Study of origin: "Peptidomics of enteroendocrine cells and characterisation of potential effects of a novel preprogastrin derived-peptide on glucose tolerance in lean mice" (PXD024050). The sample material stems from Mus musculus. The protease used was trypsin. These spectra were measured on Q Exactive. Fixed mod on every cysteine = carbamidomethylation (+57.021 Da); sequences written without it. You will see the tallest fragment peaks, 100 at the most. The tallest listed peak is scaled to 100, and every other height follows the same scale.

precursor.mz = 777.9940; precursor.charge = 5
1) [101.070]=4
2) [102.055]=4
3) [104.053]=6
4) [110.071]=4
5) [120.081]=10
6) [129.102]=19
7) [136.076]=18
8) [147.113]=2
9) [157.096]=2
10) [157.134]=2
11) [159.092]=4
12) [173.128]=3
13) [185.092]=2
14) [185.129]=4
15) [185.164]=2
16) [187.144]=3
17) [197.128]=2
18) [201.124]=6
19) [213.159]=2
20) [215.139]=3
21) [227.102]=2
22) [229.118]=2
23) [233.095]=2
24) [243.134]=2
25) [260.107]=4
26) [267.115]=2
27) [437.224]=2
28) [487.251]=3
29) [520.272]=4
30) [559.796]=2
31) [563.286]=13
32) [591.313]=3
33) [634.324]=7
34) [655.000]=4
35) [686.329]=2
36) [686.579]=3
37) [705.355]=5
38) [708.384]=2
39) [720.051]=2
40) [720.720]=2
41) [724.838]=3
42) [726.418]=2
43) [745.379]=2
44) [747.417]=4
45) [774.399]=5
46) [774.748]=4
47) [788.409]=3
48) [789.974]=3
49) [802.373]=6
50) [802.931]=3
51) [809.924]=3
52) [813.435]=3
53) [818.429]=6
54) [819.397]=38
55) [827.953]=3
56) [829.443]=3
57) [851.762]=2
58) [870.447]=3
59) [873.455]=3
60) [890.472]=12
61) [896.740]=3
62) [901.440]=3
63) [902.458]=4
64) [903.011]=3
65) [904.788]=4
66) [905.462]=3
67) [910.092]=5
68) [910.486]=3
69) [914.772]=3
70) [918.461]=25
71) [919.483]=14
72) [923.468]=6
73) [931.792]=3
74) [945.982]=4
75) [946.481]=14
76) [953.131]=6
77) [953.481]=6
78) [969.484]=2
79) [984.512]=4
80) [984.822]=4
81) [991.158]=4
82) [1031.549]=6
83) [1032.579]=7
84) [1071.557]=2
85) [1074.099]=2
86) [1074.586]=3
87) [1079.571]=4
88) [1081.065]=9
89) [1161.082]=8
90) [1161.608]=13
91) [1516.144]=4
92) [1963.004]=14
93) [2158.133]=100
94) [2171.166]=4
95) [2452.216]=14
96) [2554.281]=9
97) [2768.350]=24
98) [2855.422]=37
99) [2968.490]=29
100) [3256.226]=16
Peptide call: KDLYANNVLSGGTTMYPGIADRMQKEITALAPSTMK, 0.99
Modifications: none; Elemental formula: C168H277N45O54S3; Error: -3.6 ppm; Matched intensity: 71%; Cleavages seen: 21 of 35; Measured neutral mass: 3884.934 Da; Residues whose order the peaks leave open: K1-Y4, G11-T13, P17-I19, D21-K25, P32-M35
Peak assignments: [(147.113, "y1 +K"), (563.286, "y5"), (634.324, "y6 +A"), (747.417, "y7 +L"), (818.429, "y8 +A"), (919.483, "y9 +T"), (1032.579, "y10 +I"), (1161.608, "y11 +E"), (910.486, "y16++"), (945.982, "y17++ +A"), (2158.133, "y20 +PGI"), (1079.571, "y20++"), (720.051, "y20+++"), (1161.082, "y21++ +Y"), (774.399, "y21+++"), (2452.216, "y22 +M"), (851.762, "y23+++ +T"), (2768.350, "y26 +GGT"), (923.468, "y26+++"), (2855.422, "y27 +S"), (2968.490, "y28 +L"), (520.272, "b4"), (591.313, "b5 +A"), (705.355, "b6 +N"), (819.397, "b7 +N"), (918.461, "b8 +V"), (1031.549, "b9 +L"), (559.796, "b10++ +S"), (129.102, "y1-H2O"), (902.458, "y9-NH3"), (227.102, "b2-NH3"), (802.373, "b7-NH3"), (901.440, "b8-NH3"), (890.472, "a8"), (157.096, "PS-CO internal"), (157.134, "IA-CO internal"), (173.128, "LS-CO internal"), (185.092, "PS internal"), (185.129, "IA internal"), (185.164, "VL-CO internal"), (187.144, "IT-CO internal"), (197.128, "IT-H2O internal"), (201.124, "LS internal"), (213.159, "VL internal"), (215.139, "IT internal"), (229.118, "DL internal"), (233.095, "TM internal"), (243.134, "EI internal"), (260.107, "MQ internal"), (101.070, "immonium Q"), (102.055, "immonium E"), (104.053, "immonium M"), (136.076, "immonium Y")]